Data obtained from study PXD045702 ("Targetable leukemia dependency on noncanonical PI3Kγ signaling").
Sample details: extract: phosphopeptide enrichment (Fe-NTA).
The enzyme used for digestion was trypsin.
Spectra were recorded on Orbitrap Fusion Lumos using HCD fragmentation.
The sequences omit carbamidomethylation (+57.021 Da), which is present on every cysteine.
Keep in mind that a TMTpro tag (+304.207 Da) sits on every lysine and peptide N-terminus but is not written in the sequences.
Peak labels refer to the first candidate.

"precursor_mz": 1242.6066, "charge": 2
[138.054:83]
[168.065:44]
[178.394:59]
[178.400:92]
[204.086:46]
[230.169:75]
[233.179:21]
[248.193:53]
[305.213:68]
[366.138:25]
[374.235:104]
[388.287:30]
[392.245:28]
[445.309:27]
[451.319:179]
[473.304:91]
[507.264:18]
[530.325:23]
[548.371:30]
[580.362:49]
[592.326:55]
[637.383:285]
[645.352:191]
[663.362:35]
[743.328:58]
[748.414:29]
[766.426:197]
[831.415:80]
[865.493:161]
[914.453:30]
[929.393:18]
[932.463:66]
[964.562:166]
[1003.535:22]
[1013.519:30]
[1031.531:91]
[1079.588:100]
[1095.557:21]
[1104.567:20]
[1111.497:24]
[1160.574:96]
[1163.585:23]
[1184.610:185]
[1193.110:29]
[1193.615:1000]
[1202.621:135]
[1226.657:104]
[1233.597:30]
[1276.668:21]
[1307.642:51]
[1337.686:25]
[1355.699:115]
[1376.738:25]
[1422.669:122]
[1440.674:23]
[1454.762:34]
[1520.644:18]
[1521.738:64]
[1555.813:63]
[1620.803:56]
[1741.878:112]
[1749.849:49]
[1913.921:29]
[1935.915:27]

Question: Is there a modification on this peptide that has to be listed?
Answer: Yes. The peptide carries the following: phosphorylation on S1.

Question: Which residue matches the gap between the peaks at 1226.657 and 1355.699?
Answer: The distance between the peaks is 129.042, which fits the residue mass of glutamate (E), 129.043.

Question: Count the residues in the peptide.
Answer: Number of residues: 17.

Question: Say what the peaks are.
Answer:
y1 +K 451.319
y2 +E 580.362
y3 +G 637.383
y4 +E 766.426
y5 +V 865.493
y6 +V 964.562
y7 +D 1079.588
y8 +F 1226.657
y9 +E 1355.699
y10 +V 1454.762
y11 +T 1555.813
y13 +GE 1741.878
y15 +GD 1913.921
b4 743.328
b6 +GE 929.393
b11 1520.644
y4-18 748.414
y9-18 1337.686
b2-98 473.304
b3-98 530.325
b4-98 645.352
b6-98 831.415
b7-98 932.463
b8-98 1031.531
b8-18 1111.497
b9-98 1160.574
b10-98 1307.642
b11-98 1422.669
b12-98 1521.738
b13-98 1620.803
b14-98 1749.849
b16-98 1935.915
precursor-98^2+ 1193.615
precursor-18^2+ 1233.597
intact tag 305.213

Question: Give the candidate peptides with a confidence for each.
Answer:
  S(+79.97)VGDGETVEFDVVEGEK, 0.99